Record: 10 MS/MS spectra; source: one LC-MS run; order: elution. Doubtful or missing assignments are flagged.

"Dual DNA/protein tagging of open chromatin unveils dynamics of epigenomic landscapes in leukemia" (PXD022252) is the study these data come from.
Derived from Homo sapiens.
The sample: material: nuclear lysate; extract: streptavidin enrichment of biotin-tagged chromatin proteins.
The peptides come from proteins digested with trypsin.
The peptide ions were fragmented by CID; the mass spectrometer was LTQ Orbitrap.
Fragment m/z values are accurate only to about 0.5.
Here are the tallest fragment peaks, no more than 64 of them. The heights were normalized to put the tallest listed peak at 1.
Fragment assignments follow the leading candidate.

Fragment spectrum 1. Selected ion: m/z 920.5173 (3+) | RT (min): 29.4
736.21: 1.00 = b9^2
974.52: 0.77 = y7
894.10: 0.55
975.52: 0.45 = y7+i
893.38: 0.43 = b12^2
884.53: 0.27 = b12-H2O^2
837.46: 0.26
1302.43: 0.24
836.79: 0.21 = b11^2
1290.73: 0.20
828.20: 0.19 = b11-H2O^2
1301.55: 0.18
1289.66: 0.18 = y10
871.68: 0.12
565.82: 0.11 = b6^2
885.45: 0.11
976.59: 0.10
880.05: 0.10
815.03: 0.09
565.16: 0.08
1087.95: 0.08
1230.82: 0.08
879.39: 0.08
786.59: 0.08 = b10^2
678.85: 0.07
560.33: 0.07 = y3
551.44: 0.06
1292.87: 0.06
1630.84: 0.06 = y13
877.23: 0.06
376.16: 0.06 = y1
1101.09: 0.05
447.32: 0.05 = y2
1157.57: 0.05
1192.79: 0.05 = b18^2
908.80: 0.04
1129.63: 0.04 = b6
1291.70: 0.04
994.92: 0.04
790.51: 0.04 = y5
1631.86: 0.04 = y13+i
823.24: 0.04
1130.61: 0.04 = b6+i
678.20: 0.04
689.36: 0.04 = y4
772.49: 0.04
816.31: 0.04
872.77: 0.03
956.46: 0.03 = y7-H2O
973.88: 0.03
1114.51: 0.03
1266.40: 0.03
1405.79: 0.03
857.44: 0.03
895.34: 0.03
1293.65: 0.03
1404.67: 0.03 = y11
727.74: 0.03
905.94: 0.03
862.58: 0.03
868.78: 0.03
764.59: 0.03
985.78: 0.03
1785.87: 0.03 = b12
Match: [TMT6plex]-ASQQQK[TMT6plex]PEDTTIPSTELAK[TMT6plex]
Chance of being right: 0.99
Formula: C111[13C]12H206N27[15N]3O40 | Cleavages seen: 11 of 18 | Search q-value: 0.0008 | Source protein: 26S proteasome non-ATPase regulatory subunit 8 (PSMD8, P48556)

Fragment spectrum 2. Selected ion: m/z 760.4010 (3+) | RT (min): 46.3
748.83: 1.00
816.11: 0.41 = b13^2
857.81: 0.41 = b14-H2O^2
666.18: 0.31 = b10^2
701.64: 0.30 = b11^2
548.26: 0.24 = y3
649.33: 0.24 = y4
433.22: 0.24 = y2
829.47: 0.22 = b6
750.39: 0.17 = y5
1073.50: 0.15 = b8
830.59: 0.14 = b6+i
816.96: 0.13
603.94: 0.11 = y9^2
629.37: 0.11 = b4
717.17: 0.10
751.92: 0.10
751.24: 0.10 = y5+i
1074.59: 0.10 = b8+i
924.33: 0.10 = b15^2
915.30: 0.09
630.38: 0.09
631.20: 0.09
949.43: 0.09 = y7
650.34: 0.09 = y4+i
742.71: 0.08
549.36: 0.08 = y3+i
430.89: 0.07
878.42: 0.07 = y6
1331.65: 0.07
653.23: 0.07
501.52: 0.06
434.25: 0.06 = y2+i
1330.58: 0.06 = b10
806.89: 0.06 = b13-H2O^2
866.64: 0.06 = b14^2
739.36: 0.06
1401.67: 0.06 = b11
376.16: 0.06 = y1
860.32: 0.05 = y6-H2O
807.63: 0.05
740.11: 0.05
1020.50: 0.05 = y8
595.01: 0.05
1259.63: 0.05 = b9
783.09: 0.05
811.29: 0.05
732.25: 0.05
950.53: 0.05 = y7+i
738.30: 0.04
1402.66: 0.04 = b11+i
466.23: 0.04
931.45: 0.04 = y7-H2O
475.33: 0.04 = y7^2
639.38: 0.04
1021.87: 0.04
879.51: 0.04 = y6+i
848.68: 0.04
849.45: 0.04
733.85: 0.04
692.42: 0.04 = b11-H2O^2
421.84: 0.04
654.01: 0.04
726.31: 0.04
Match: [TMT6plex]-SALQSIN[Deamidated]EWAAQTTDGK[TMT6plex]
Chance of being right: 0.95
Formula: C93[13C]8H161N23[15N]2O34 | Cleavages seen: 11 of 16 | Source protein: Serpin H1 (SERPINH1, P50454)

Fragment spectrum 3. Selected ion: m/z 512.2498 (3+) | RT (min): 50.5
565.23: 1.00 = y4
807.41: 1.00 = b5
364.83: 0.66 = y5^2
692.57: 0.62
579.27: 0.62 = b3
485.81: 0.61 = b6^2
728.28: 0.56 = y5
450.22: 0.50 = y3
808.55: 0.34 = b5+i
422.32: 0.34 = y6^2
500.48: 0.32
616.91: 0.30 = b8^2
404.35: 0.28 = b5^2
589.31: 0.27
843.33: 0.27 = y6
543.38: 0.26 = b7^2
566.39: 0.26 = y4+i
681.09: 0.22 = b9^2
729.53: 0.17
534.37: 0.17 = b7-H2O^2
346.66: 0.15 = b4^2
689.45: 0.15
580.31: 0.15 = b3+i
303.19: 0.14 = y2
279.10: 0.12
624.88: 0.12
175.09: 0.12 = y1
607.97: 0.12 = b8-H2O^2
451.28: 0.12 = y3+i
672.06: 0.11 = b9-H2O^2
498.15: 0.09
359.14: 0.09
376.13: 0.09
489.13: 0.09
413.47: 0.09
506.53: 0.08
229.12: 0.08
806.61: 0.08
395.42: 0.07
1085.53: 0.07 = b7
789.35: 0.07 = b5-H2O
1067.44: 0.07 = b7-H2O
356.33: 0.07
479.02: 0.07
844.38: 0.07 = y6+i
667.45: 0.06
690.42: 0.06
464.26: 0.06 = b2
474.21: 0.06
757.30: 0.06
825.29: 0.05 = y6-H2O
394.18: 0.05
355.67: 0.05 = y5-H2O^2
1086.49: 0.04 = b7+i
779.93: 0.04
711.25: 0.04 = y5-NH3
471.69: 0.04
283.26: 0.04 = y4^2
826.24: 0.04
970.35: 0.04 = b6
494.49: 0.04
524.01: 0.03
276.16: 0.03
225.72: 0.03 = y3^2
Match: [TMT6plex]-SFDLDYDFQR
Chance of being right: 0.99
Formula: C67[13C]4H100N15[15N]O22 | Cleavages seen: 8 of 9 | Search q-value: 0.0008 | Source protein: Heterogeneous nuclear ribonucleoproteins C1/C2 (HNRNPC, P07910)

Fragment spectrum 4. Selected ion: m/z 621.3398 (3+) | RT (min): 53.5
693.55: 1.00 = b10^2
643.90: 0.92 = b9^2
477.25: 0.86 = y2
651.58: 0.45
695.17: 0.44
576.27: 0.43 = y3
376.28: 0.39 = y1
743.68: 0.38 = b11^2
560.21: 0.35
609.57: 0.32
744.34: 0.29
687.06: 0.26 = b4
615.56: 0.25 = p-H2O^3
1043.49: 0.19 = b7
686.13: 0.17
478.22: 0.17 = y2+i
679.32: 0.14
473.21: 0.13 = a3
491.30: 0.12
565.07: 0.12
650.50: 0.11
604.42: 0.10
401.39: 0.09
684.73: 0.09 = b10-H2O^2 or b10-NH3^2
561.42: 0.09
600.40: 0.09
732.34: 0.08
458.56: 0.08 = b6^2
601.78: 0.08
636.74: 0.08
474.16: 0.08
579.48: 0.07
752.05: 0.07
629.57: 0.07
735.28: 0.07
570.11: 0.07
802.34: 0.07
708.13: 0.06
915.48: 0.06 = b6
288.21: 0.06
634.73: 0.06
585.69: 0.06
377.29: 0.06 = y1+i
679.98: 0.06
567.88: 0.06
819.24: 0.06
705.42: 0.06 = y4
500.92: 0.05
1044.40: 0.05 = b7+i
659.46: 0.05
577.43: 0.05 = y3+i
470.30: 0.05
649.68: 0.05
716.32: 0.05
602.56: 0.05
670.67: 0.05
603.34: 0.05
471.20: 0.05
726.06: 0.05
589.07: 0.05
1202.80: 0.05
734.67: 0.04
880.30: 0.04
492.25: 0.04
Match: [TMT6plex]-DGVWN[Deamidated]LQNEVTK[TMT6plex]
Chance of being right: 0.95
Formula: C77[13C]8H134N18[15N]2O26 | Cleavages seen: 7 of 11 | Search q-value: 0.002 | Source protein: Pre-mRNA-processing-splicing factor 8 (PRPF8, Q6P2Q9)

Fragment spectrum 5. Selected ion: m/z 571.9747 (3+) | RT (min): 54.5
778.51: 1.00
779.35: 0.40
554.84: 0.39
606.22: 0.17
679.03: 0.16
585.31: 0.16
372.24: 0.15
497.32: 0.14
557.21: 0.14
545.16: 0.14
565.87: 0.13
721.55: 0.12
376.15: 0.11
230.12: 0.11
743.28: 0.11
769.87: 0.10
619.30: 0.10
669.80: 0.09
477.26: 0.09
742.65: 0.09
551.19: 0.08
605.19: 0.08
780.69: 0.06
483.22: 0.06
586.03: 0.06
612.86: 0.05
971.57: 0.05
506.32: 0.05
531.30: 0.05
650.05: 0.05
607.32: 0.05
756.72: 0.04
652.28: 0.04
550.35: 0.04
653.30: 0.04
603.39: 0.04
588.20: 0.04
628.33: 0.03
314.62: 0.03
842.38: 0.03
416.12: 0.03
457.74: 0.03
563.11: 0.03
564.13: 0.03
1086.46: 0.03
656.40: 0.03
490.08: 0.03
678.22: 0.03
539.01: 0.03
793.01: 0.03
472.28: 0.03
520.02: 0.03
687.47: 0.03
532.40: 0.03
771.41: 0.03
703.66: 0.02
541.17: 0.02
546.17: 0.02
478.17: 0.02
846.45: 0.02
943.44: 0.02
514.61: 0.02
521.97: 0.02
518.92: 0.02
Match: none found

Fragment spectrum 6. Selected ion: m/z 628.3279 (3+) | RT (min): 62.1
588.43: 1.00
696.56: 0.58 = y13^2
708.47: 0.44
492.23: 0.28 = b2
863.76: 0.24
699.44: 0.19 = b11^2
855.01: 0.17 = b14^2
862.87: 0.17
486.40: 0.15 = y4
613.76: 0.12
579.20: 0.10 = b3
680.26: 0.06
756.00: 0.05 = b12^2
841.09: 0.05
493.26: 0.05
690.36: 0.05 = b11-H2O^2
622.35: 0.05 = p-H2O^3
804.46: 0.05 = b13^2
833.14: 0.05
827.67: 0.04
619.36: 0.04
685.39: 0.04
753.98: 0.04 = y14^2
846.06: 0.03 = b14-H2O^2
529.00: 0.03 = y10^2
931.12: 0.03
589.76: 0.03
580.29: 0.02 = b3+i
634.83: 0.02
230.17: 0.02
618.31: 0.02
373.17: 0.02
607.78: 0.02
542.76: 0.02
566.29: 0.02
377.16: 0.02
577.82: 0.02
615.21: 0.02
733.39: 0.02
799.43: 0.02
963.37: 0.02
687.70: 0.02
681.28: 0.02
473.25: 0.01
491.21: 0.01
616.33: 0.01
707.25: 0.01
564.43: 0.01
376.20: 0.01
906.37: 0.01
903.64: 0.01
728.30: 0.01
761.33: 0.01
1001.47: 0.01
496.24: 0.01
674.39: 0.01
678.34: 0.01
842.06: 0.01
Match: [TMT6plex]-FDSEPSAVALELPTR with a sodium ion in place of a proton (+21.982 Da); the site is not settled
Chance of being right: 0.90
Source protein: Protein SON (SON, P18583)

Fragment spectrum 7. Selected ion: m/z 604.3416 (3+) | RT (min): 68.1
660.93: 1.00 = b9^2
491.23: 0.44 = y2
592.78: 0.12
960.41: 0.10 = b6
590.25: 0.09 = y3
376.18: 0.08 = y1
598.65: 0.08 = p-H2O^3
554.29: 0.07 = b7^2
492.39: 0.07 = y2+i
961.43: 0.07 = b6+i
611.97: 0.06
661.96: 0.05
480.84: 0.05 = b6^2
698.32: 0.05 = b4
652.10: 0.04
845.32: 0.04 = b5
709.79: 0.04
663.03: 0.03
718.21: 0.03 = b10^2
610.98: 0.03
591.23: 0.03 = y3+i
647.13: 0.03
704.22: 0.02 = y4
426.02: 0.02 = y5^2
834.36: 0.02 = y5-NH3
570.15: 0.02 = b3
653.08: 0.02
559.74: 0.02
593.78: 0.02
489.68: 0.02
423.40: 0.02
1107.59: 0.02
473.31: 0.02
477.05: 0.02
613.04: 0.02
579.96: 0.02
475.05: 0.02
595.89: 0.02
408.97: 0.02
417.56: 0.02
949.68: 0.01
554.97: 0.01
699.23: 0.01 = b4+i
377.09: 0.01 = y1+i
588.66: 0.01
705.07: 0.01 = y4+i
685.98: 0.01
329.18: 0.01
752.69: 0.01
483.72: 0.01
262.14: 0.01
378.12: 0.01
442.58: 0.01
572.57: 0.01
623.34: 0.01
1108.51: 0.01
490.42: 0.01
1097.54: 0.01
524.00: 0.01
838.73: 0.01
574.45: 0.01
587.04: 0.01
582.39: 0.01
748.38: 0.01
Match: [TMT6plex]-VLQQFDFNVDK[TMT6plex]
Chance of being right: 0.99
Formula: C78[13C]8H133N17[15N]2O23 | Cleavages seen: 8 of 10 | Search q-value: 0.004 | Source protein: SPATS2-like protein (SPATS2L, Q9NUQ6)

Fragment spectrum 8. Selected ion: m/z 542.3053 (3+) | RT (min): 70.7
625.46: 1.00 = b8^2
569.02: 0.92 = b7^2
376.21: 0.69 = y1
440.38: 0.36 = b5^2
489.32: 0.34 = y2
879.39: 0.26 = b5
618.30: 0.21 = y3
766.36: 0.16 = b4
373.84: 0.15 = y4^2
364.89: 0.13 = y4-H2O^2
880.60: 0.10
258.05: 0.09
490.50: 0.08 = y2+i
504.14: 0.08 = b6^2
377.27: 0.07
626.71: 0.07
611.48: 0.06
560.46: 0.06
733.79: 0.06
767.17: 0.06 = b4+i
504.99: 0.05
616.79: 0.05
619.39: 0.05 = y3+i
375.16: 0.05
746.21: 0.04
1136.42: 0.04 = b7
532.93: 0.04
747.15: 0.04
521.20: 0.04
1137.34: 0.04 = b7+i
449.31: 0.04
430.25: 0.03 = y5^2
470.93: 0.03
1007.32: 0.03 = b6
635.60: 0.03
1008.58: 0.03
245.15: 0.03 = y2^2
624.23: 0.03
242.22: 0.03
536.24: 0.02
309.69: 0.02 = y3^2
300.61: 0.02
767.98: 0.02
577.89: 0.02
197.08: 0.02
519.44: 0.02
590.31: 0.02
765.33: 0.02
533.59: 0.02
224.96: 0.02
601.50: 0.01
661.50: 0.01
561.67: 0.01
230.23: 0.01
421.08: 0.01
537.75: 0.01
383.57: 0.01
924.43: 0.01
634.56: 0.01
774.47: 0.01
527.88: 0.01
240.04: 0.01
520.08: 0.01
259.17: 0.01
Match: [TMT6plex]-FEEMIQQ[Deamidated]IK[TMT6plex]
Chance of being right: 0.99
Formula: C68[13C]8H123N13[15N]2O21S | Cleavages seen: 5 of 8 | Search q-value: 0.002 | Source protein: T-complex protein 1 subunit epsilon (CCT5, P48643)

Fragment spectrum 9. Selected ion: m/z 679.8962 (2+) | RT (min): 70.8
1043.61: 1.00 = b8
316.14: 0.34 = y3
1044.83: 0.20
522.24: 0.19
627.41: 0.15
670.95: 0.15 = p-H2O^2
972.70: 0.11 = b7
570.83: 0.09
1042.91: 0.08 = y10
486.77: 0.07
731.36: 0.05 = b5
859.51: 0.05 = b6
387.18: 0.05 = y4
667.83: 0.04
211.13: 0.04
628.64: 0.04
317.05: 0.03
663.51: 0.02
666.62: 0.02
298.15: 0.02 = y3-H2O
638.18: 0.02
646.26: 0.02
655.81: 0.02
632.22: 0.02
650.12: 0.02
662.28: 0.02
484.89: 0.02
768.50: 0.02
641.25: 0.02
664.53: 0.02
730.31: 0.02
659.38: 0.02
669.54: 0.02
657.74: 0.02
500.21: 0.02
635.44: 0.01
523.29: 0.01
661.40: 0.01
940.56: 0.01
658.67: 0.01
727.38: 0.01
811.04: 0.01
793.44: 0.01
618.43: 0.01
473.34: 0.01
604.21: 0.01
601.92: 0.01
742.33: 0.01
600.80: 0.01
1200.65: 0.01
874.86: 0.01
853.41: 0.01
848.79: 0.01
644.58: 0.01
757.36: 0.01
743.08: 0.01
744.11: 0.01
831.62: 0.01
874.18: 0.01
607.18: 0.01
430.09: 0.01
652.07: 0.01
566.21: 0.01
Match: [TMT6plex]-SPAFVQLAPLS
Chance of being right: 0.99
Formula: C61[13C]4H104N13[15N]O17 | Cleavages seen: 5 of 10 | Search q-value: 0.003 | Source protein: Host cell factor 1 (HCFC1, P51610)

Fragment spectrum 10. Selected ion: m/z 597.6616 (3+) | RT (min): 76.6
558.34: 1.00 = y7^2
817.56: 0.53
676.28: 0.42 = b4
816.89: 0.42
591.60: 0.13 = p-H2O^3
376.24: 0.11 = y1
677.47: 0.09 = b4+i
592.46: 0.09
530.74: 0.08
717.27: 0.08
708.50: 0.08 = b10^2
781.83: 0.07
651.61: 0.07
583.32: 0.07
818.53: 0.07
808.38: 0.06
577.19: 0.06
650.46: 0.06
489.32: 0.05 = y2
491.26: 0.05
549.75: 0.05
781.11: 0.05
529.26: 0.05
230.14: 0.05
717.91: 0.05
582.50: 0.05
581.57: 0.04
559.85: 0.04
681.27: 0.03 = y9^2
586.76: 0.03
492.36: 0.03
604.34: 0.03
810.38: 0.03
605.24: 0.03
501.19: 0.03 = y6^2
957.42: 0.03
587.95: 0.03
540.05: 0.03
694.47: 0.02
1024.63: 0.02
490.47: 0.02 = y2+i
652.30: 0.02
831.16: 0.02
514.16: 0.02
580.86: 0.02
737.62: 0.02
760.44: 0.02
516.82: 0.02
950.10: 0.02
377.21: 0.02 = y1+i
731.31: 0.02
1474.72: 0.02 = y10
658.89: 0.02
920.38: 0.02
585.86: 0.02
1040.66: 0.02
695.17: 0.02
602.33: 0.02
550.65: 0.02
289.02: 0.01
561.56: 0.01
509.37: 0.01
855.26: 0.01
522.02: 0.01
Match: [TMT6plex]-SIMDNFTEIIK[TMT6plex] plus a sodium ion in place of a proton (+21.982 Da), site not determined
Chance of being right: 0.90
Source protein: Mediator of RNA polymerase II transcription subunit 22 (MED22, Q15528)